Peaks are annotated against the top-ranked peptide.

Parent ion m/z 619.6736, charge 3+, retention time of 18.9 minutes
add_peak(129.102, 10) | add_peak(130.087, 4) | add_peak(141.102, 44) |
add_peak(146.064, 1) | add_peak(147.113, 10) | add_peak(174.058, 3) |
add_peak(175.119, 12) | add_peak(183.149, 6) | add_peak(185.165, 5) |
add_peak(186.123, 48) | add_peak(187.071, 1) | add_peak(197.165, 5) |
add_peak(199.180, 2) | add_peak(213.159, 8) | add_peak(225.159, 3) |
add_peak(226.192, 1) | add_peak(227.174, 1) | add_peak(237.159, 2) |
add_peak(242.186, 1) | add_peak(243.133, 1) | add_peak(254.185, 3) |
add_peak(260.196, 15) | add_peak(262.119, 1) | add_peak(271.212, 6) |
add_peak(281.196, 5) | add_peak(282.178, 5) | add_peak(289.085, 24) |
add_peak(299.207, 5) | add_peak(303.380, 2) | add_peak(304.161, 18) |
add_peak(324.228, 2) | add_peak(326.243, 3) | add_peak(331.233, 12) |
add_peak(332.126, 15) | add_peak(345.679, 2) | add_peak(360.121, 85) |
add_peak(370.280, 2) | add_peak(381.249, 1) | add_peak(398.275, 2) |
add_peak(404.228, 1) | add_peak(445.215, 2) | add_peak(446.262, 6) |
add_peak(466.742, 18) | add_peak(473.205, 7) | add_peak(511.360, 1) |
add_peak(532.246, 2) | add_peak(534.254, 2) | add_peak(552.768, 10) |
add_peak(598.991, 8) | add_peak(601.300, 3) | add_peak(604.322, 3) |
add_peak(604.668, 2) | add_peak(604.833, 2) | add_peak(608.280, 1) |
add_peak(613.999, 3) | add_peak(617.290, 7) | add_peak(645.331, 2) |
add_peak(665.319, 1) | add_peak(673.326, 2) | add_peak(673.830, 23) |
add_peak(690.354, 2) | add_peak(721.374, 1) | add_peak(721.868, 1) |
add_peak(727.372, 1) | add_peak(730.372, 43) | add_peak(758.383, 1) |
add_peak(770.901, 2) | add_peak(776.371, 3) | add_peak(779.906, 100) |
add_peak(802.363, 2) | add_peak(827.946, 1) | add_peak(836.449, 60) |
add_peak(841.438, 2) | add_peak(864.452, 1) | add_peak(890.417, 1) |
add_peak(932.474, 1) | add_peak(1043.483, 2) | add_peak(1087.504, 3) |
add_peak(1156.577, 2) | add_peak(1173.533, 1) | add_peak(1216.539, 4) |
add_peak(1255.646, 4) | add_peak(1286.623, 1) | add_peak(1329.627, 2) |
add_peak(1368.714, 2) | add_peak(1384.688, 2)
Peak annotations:
mz,ion
141.102,b2-18^2
175.119,y1
185.165,internal LV-28
187.071,internal EG
199.180,internal II-28
213.159,internal LV
227.174,internal II
243.133,internal IE
271.212,a2
281.196,b2-18
282.178,b2-17
299.207,b2
304.161,y2
326.243,internal LVI
345.679,y5^2
370.280,a3
381.249,b3-17
398.275,b3
466.742,y7^2
511.360,b4
534.254,y4
552.768,y9^2
608.280,y10-18^2
613.999,parent-17^3
617.290,y10^2
665.319,y11-17^2
673.326,y5-17
673.830,y11^2
690.354,y5
721.374,y12-18^2
730.372,y12^2
770.901,y13-18^2
779.906,y13^2
802.363,y6-17
836.449,y14^2
932.474,y7
1087.504,y9-17
1216.539,y10-17
1329.627,y11-17
Call: K[+57.0215]LVIIEGDLERTEER, weak; alternatively [+57.0215]-KLVIIEGDLERTEER, very weak

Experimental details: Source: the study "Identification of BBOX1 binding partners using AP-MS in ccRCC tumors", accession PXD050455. Species: Homo sapiens. Protease: trypsin. Instrument: Q Exactive HF, HCD.